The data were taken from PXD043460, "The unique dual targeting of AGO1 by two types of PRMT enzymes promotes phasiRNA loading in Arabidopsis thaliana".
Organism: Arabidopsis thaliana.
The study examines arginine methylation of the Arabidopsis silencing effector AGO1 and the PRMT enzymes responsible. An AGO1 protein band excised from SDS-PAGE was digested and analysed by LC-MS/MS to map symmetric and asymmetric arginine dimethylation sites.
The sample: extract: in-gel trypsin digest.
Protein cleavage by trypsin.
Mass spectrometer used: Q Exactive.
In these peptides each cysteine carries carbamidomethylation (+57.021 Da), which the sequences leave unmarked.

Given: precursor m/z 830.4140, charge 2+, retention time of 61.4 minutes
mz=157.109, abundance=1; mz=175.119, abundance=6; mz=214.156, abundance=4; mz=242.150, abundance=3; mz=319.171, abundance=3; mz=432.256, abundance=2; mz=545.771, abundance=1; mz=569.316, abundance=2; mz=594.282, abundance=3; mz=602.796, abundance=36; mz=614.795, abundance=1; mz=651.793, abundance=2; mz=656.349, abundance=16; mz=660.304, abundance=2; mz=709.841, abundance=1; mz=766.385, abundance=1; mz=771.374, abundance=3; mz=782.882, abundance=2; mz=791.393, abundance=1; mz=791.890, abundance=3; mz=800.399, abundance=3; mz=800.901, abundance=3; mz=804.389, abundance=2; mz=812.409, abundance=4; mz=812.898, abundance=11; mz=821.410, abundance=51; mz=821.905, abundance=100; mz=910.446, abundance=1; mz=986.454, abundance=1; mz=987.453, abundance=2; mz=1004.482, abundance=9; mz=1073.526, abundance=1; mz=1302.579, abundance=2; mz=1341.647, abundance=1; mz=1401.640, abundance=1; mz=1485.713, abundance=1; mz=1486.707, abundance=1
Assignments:
175.119  y1+ +R
319.171  y3+ +GS
432.256  y4+ +L
569.316  y5+ +H
656.349  y6+ +S
771.374  y7+ +D
545.771  y9++ +YR
602.796  y10++ +N
660.304  y11++ +D
709.841  y12++ +V
766.385  y13++ +L
242.150  b2+ +QL
1004.482  b8+
614.795  b10++ +SH
1341.647  b11+ +L
1485.713  b13+ +GS
157.109  y1-H2O+
910.446  y8-NH3+
594.282  y10-NH3++
1302.579  y11-NH3+
651.793  y11-NH3++
1401.640  y12-NH3+
987.453  b8-NH3+
214.156  a2+
821.410  precursor-H2O++
821.905  precursor-NH3++
1486.707  b13+ isotope
Leading candidate: QLVDNYRDSHLGSR, probability 99%
Formula: C69H110N24O24
Theoretical neutral mass: 1658.8125 Da
Intensity explained: 89%
Backbone bonds with an ion: 11 of 13
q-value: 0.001
Neutral mass: 1658.813 Da